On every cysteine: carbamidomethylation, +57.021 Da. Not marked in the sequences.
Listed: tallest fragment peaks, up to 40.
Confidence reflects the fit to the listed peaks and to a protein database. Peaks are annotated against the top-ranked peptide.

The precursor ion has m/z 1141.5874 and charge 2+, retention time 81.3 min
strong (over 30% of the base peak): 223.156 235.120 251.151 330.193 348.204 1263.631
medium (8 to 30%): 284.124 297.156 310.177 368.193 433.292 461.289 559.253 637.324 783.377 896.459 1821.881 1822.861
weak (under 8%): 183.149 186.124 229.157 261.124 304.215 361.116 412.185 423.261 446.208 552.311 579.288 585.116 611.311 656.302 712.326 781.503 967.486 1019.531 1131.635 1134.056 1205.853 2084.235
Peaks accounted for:
* 183.149 = a2
* 223.156 = internal HI-CO
* 235.120 = internal PH
* 251.151 = internal HI
* 284.124 = internal PAD
* 297.156 = internal PAQ
* 310.177 = y2
* 330.193 = b3-H2O
* 348.204 = b3
* 361.116 = internal ACE
* 368.193 = internal PAQA
* 412.185 = internal PADQ
* 423.261 = y3
* 433.292 = a4
* 461.289 = b4
* 552.311 = y4
* 559.253 = internal PADQF
* 656.302 = internal PADQFP
* 712.326 = y5
* 783.377 = y6
* 896.459 = y7
* 967.486 = y8
* 1019.531 = b9
* 1263.631 = y11
* 1821.881 = y16
Best candidate: LPHIPADQFPAQALACELYK
Estimated probability: 99%
Theoretical neutral mass: 2281.1565 Da
Backbone bonds with an ion: 10 of 19
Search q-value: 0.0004
Measured neutral mass: 2281.160 Da
Peptide ends: one end was not made by the enzyme

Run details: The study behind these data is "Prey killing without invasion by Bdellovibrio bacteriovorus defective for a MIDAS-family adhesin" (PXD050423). Proteomics of empty E. coli prey bdelloplasts left after predation by a Bdellovibrio bacteriovorus mutant lacking the MIDAS adhesin gene bd0875. The aim was to show that predator proteins secreted during failed invasion remain in the dead prey. A single enriched sample was analysed. Experimental condition: organism: Escherichia coli prey with Bdellovibrio bacteriovorus predator; strain: B. bacteriovorus HD100 Δbd0875 on E. coli S17-1; material: empty bdelloplasts enriched by Percoll gradient; genotype: predator deletion of bd0875 (MIDAS adhesin). The peptides come from proteins digested with trypsin. Precursors were fragmented using HCD; instrument: Q Exactive.